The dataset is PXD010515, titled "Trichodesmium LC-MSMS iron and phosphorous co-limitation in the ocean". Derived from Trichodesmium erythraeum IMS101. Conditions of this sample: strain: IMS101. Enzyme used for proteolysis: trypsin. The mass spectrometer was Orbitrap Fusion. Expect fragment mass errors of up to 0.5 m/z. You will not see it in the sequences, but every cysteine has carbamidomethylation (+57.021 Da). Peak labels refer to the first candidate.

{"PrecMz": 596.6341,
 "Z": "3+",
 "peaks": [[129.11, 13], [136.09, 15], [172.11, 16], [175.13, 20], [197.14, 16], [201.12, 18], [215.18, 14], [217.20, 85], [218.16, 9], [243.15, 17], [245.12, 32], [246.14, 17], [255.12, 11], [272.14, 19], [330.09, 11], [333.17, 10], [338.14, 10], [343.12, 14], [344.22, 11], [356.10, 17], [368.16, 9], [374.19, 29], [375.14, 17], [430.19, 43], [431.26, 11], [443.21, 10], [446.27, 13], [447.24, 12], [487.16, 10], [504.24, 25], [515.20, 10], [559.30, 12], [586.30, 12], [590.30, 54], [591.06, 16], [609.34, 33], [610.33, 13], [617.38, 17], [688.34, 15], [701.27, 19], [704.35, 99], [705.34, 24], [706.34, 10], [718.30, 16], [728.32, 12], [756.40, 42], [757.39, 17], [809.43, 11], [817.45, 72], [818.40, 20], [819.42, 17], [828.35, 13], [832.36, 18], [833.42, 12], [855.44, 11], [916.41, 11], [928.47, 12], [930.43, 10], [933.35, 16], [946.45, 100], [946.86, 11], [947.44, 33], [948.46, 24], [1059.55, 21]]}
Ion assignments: 175.13 = y1 +R | 272.14 = y2 +P | 343.12 = y3 +A | 172.11 = y3²⁺ | 430.19 = y4 +S | 590.30 = y5 +C | 718.30 = y6 +Q | 832.36 = y7 +N | 933.35 = y8 +T | 609.34 = b5 | 756.40 = b6 +F | 855.44 = b7 +V | 255.12 = y2-NH3 | 701.27 = y6-NH3 | 916.41 = y8-NH3 | 136.09 = imm. Y | 431.26 = y4 isotope | 610.33 = b5 isotope | 757.39 = b6 isotope | 833.42 = y7 isotope
Putative IDs:
1. KLYGFFVTNQCSAPR: very high
Mods: only the fixed ones; Calculated monoisotopic mass: 1786.8825 Da; Mass error: -1.1 ppm; Share of listed intensity explained: 30%; Bond coverage: 10 of 14; Source protein: Methyl-accepting chemotaxis sensory transducer with GAF sensor (Tery_0715, Q118C6); Species: Trichodesmium erythraeum; Precursor neutral mass: 1786.880 Da; Stretches of unproven order: K1-F5